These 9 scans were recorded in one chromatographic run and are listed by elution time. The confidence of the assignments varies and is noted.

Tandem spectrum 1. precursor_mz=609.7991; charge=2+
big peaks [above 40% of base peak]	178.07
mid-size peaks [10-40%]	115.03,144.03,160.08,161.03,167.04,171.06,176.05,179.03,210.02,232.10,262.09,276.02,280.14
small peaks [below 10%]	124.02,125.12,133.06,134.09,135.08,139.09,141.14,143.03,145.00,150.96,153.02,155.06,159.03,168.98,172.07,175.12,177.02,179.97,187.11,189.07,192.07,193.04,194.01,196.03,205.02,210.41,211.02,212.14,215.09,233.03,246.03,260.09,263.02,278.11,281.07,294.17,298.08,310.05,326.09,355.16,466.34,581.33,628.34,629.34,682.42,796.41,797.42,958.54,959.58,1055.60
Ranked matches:
- GLPSLSGAGGC[Carbamidomethyl]SR: 35%
Identified fragments: 143.03 -> a2 | 153.02 -> b2-H2O | 171.06 -> b2 | 175.12 -> y1 | 262.09 -> y2 | 355.16 -> b4

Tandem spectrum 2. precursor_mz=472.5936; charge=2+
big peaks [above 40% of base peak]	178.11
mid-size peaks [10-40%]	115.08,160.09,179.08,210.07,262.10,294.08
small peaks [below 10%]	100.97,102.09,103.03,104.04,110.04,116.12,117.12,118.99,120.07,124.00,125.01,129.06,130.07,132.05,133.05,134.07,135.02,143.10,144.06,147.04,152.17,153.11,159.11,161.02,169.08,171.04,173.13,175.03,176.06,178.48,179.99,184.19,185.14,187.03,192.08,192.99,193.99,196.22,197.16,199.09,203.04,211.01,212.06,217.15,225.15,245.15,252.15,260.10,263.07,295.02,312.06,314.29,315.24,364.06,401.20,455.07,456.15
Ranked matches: no reliable match

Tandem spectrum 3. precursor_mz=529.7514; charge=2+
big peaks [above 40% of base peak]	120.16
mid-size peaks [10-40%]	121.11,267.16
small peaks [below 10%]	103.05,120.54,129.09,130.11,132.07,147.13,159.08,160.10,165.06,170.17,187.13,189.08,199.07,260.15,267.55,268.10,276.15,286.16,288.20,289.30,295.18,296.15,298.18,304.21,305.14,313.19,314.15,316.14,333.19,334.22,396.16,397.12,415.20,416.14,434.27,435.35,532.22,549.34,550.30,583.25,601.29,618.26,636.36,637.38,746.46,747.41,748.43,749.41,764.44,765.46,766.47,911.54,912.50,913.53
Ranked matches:
- FFQSDTWK: 99%
PTMs: none | Molecular formula: C51H67N11O14 | Precursor error: +1.3 ppm | Bond coverage: 6 of 7 | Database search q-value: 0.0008 | Order taken from the database: none
Identified fragments: 129.09 -> y1-H2O | 130.11 -> y1-NH3 | 147.13 -> y1 | 159.08 -> Imm-W | 267.16 -> a2 | 333.19 -> y2 | 434.27 -> y3 | 549.34 -> y4 | 636.36 -> y5 | 746.46 -> y6-H2O | 747.41 -> y6-NH3 | 764.44 -> y6 | 912.50 -> b7 | 913.53 -> b7 13C

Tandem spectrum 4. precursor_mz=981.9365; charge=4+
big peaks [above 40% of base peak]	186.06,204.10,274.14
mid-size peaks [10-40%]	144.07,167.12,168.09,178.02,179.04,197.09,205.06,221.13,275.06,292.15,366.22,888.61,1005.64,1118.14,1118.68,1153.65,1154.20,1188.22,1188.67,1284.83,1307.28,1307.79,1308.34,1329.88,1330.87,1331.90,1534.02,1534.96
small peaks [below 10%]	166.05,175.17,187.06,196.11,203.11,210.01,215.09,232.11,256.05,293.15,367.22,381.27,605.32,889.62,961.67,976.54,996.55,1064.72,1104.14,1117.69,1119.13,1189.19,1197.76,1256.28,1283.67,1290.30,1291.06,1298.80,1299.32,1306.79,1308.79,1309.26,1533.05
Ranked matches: not identified

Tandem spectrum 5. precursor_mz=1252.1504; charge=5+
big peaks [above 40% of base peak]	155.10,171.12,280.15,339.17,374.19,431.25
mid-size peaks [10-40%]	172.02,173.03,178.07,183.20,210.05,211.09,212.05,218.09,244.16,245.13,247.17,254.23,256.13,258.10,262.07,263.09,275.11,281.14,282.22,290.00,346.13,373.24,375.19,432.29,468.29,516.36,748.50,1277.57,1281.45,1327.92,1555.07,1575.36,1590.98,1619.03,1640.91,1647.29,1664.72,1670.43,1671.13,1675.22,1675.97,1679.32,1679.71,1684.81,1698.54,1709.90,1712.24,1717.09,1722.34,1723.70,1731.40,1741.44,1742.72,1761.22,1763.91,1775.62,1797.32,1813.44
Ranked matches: no confident match

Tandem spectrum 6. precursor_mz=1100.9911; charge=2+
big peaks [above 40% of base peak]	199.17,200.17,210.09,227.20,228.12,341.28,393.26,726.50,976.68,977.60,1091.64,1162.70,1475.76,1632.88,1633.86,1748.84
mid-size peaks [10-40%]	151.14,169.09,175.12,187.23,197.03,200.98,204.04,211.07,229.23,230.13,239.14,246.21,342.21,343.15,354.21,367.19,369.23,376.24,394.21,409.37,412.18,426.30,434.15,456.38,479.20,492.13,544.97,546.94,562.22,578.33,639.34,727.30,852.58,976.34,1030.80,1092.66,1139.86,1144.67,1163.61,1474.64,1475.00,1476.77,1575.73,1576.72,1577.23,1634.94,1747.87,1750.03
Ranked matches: none found

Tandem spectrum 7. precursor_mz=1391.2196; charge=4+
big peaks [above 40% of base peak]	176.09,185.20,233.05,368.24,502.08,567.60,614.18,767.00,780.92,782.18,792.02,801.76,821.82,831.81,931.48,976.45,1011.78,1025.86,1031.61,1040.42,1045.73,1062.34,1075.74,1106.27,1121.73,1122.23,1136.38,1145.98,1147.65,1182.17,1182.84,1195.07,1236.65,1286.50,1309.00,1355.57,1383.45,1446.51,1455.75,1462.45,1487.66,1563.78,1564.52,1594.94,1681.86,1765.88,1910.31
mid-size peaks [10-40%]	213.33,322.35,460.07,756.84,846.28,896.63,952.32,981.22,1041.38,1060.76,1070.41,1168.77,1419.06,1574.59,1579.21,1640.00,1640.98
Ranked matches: not identified

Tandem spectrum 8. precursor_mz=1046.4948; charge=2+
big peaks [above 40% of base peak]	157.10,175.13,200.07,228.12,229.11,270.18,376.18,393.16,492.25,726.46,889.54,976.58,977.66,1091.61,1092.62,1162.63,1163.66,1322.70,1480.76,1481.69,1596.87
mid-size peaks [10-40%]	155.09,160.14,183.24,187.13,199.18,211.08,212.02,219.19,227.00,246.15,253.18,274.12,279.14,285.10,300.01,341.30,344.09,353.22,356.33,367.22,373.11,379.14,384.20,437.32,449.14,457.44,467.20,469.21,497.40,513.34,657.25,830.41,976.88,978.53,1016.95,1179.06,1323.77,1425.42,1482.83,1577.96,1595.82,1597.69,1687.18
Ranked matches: none found

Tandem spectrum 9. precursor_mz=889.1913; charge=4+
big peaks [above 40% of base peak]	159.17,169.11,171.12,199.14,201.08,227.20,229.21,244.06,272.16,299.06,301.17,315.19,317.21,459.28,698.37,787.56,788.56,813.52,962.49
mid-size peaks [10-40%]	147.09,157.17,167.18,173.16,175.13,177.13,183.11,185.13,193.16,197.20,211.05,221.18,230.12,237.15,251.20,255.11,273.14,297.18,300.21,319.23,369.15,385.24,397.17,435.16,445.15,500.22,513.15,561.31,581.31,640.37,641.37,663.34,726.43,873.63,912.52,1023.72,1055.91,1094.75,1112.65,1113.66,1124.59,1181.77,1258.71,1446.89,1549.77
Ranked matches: unknown

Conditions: Proteins were proteolysed with trypsin. Fragmentation | HCD. The fragment scans are low resolution (about ±0.5 m/z).